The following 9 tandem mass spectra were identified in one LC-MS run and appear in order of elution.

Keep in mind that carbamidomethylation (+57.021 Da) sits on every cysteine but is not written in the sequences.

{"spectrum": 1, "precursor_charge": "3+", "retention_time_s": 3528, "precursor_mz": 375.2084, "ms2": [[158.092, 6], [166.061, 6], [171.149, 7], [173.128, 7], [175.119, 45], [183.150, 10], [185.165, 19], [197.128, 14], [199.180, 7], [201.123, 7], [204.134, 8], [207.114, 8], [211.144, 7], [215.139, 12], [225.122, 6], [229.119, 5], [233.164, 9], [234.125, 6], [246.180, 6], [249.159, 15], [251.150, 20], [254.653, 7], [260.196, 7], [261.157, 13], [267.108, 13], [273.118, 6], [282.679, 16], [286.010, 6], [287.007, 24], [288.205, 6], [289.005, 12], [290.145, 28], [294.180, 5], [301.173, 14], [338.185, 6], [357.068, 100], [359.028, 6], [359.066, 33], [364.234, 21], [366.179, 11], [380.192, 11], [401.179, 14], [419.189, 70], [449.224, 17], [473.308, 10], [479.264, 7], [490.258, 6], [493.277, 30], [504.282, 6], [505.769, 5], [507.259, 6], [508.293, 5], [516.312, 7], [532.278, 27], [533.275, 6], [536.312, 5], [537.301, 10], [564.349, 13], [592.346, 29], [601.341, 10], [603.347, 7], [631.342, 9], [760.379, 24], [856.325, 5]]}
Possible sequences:
1) LLHEVIEDR | firm, 99%
Peak labels: y3 419.19 | y1 175.12 | b4 493.28 | b5 592.35 | y2 290.15 | y4 532.28 | y6 760.38 | b3 364.23 | y7^2 449.22 | y3-H2O 401.18 | a5 564.35 | int. HEV 366.18 | int. LHE 380.19 | y5 631.34 | int. LHEV 479.26 | a2 199.18 | y1-NH3 158.09 | y2-NH3 273.12 | y8^2 505.77

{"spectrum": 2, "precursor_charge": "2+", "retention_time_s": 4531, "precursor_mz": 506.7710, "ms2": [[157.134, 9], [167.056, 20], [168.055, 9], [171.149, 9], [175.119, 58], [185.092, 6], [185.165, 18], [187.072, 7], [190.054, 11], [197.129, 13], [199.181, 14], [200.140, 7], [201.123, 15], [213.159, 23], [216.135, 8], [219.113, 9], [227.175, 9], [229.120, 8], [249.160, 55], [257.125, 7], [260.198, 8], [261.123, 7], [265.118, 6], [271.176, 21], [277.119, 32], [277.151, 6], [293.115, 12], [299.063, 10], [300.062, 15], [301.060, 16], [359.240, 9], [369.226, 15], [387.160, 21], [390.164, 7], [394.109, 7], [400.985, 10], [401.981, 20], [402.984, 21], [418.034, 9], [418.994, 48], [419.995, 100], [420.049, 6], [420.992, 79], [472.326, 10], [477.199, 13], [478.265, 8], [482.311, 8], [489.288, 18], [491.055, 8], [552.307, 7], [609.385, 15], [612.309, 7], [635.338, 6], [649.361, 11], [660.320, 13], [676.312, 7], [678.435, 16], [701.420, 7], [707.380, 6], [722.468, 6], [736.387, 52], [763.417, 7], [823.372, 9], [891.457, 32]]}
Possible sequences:
1) YISPYELK | good, 90%
Peak labels: a2 249.16 | y6 736.39 | y5 649.36 | y2 260.20 | y4 552.31 | b2 277.15

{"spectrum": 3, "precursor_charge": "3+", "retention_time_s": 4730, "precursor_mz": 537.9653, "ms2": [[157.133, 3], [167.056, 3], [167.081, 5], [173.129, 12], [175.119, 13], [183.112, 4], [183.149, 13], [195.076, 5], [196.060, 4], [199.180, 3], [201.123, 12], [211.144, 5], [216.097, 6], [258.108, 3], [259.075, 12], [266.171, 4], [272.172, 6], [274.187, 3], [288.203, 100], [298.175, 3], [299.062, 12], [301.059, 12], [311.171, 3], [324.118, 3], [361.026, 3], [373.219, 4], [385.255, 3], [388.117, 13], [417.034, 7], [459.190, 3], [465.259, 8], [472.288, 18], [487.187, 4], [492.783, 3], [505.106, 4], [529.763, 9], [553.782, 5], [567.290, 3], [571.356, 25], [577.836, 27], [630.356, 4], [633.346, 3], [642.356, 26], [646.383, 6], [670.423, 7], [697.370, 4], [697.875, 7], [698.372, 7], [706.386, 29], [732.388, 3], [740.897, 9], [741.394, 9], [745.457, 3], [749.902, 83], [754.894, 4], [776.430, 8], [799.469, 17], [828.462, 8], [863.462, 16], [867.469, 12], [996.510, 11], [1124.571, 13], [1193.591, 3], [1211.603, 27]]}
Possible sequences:
1) ISQEGLRPTGGLDIR | firm, 99%
Peak labels: y2 288.20 | y14^2 749.90 | y13^2 706.39 | y11^2 577.84 | y12^2 642.36 | y1 175.12 | a2 173.13 | b2 201.12 | y14-NH3^2 741.39 | y14-H2O^2 740.90 | y8 828.46 | y13-NH3^2 13C 698.37 | y13-NH3^2 697.88 | int. SQ 216.10 | y6 630.36 | b2-H2O 183.11 | y12-H2O^2 633.35 | int. QE 258.11 | b3-H2O 311.17 | y9^2 492.78

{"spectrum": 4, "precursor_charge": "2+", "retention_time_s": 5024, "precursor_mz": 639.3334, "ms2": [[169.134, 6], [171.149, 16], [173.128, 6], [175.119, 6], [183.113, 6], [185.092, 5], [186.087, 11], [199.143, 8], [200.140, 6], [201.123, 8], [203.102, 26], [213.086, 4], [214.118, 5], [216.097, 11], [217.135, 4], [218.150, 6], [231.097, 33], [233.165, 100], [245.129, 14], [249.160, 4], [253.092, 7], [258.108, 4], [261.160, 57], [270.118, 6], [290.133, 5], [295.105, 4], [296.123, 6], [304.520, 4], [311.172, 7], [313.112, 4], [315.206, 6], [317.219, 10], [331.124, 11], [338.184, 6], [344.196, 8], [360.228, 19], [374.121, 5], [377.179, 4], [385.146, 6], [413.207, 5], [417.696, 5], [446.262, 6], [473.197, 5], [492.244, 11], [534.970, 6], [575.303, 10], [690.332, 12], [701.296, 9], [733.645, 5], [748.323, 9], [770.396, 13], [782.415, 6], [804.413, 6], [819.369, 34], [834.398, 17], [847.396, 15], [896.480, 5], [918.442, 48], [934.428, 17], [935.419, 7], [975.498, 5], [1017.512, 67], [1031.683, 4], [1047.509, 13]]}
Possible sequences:
1) FIVVEDEEVAK | firm, 99%
Peak labels: a2 233.17 | y9 1017.51 | b2 261.16 | y8 918.44 | y7 819.37 | b3 360.23 | int. VV-CO 171.15 | y6 690.33 | y5 575.30 | y3 317.22 | int. VV 199.14 | y2-NH3 201.12 | y2-H2O 200.14 | y2 218.15 | y4 446.26 | int. EDE 374.12

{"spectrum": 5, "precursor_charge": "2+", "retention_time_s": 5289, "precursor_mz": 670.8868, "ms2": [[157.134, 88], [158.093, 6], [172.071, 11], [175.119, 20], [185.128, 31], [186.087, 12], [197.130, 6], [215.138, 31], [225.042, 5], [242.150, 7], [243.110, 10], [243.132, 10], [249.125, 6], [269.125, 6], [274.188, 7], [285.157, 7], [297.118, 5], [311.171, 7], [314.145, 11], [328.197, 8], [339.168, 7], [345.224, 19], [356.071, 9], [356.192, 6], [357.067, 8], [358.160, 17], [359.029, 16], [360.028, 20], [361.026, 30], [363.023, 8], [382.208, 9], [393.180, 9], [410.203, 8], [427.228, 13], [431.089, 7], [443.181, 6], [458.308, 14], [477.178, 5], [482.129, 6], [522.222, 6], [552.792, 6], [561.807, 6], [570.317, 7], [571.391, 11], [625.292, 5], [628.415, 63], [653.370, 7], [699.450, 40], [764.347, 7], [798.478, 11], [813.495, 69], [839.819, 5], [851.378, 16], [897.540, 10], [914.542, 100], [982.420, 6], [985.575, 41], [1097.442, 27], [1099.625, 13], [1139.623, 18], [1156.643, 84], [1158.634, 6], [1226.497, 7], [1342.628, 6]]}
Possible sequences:
1) LALRPEGTAGTVR | good, 85%
2) anything else | speculative, 15%
Peak labels: a2 157.13 | y11 1156.64 | b2 185.13 | y1 175.12 | y11-NH3 1139.62 | y11-NH3^2 570.32 | y2 274.19 | y1-NH3 158.09
Looks chimeric with: LEDMSLEEMDK (2+), giving b2 243.13 | b3 358.16 | y3 393.18 | y4 522.22 | y6 764.35 | y7 851.38 | y8 982.42 | y9 1097.44 | y10 1226.50

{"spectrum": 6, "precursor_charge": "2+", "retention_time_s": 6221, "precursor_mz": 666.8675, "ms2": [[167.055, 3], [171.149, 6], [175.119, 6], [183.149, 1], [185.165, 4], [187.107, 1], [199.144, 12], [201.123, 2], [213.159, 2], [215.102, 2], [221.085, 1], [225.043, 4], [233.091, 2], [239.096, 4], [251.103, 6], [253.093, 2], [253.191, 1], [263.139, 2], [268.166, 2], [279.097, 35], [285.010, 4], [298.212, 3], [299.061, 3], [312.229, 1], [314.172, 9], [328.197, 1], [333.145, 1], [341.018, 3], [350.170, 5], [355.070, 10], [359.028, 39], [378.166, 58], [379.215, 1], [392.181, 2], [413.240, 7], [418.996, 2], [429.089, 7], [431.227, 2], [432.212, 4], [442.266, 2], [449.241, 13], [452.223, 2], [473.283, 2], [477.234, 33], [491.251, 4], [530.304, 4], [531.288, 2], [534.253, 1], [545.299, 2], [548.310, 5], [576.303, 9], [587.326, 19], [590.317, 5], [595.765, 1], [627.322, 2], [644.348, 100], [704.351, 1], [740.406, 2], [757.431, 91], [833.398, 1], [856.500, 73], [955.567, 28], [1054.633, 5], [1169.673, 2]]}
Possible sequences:
1) YDVVVIGGGGAGLR | firm, 99%
Peak labels: y8 644.35 | y9 757.43 | y10 856.50 | b3 378.17 | b2 279.10 | b4 477.23 | y11 955.57 | y7 587.33 | a4 449.24 | int. VV 199.14 | int. DVV 314.17 | b5 576.30 | int. DVVV 413.24 | int. VV-CO 171.15 | a2 251.10 | y1 175.12 | a3 350.17 | a5 548.31 | y12 1054.63 | y6 530.30 | int. VI-CO 185.17 | int. VVV 298.21 | int. DV 215.10 | y8-NH3 627.32 | y9-NH3 740.41 | int. VI 213.16 | y5 473.28 | y13 1169.67 | int. VVI 312.23 | int. DV-CO 187.11 | y3-NH3 328.20

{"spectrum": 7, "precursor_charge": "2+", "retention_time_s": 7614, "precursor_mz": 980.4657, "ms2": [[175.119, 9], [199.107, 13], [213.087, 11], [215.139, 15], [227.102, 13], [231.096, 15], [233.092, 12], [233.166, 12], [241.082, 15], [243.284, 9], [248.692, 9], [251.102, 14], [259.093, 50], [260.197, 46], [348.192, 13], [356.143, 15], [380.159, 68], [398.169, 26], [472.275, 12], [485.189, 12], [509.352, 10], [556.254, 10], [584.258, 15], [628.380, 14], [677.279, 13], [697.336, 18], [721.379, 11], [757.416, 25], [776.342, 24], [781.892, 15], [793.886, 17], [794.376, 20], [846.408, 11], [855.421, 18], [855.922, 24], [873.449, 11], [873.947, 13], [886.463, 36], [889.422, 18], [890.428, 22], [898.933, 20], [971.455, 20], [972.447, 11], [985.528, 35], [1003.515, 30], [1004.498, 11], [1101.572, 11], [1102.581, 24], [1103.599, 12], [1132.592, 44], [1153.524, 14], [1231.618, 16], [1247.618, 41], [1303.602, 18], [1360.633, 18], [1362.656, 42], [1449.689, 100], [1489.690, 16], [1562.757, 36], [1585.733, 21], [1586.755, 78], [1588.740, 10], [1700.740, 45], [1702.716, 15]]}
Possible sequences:
1) YSFLSDDFVEERPDLK | firm, 99%
Peak labels: y12 1449.69 | b3-H2O 380.16 | int. EE 259.09 | y2 260.20 | b14 1700.74 | y9 1132.59 | y11 1362.66 | y10 1247.62 | y13 1562.76 | y7 886.46 | y8 985.53 | b3 398.17 | y6 757.42 | y14^2 13C 855.92 | y15-NH3^2 890.43 | b13 1585.73 | y15^2 898.93 | precursor-H2O^2 971.46 | y14^2 855.42 | y13^2 781.89 | int. EE-CO 231.10 | int. EE-H2O 241.08 | b2 251.10 | y5 628.38 | int. SFL 348.19 | b2-H2O 233.09 | y4 472.28 | y14-H2O^2 846.41 | int. PD 213.09

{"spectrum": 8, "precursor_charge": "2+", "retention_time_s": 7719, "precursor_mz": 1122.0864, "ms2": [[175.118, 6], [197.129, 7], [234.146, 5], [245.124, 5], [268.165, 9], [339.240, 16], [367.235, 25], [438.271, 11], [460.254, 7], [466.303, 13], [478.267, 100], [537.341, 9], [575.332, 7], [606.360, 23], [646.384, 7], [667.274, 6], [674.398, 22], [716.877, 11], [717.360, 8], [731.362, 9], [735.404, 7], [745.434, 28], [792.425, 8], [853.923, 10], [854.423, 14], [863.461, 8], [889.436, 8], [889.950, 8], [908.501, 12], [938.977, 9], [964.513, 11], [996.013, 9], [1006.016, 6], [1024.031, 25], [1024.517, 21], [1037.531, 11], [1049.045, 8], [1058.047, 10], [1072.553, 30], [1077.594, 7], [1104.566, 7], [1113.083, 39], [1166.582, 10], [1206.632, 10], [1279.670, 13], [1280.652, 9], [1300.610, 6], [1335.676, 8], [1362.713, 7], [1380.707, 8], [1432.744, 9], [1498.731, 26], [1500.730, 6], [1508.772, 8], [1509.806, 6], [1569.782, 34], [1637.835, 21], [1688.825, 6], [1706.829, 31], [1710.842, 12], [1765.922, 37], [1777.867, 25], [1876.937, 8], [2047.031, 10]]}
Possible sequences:
1) VPGLVAHAYEELTQEKPFSK | firm, 99%
Peak labels: y4 478.27 | precursor-H2O^2 1113.08 | b16 1765.92 | y13 1569.78 | y14 1706.83 | y19^2 1072.55 | b8 745.43 | y12 1498.73 | b4 367.24 | y15 1777.87 | y18^2 1024.03 | y5 606.36 | b7 674.40 | b15 1637.84 | a4 339.24 | y14^2 13C 854.42 | b5 466.30 | b12 1279.67 | b9 908.50 | b10 1037.53 | int. PGLVA 438.27 | y8 964.51 | y14^2 853.92 | y10 1206.63 | y18 2047.03 | b11 1166.58 | y16^2 938.98 | int. PGL 268.17 | b6 537.34 | b13 1380.71 | y11 1335.68 | y16 1876.94 | y15^2 889.44 | b19^2 1049.05 | b14 1508.77 | y7 863.46 | int. PGLVAH 575.33 | y9 1077.59 | y4-H2O 460.25 | b13-H2O 1362.71 | b2 197.13 | y6 735.40 | y14-H2O 1688.83 | y2 234.15

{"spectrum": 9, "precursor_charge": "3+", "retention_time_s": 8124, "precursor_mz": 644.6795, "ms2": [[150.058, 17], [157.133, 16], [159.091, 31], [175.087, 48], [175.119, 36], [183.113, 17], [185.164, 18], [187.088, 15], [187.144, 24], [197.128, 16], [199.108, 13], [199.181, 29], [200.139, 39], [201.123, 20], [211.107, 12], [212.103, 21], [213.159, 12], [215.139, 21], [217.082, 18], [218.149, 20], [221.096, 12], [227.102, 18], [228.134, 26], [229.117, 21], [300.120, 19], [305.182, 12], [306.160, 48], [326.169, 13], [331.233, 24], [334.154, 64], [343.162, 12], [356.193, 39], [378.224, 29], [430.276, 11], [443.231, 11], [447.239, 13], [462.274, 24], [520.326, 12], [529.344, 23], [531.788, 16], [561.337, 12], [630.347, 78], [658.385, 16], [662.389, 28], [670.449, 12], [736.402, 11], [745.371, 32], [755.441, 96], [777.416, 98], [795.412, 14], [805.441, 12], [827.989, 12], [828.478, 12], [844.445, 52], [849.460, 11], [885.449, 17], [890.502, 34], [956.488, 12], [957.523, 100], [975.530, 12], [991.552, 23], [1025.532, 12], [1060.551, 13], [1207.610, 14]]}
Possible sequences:
1) LLGADVVGMTGYPEVALAR | good, 90%
Peak labels: y7 755.44 | y1 175.12 | y7^2 378.22 | a2 199.18 | y5 529.34 | y6 658.39 | y11 1207.61 | int. PEV 326.17 | y9 975.53 | int. GADV 343.16 | y4 430.28
Looks chimeric with: LNQIGTVSETLDTVMLAK (3+), giving y2 218.15 | b2 228.13 | y3 331.23 | b3 356.19 | y4 462.27 | y6 662.39 | y7 777.42 | y8 890.50 | y9 991.55

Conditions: Origin (species): Aquifex aeolicus. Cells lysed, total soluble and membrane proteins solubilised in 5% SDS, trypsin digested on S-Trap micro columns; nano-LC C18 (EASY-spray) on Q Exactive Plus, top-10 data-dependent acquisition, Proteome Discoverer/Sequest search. Experimental condition: strain: VF5; material: cells; medium: SME mineral medium with thiosulfate under H2/CO2; time: late exponential phase; extract: total protein extract (5% SDS), S-Trap digestion. Digestion protease: trypsin. Fragmentation was done with HCD.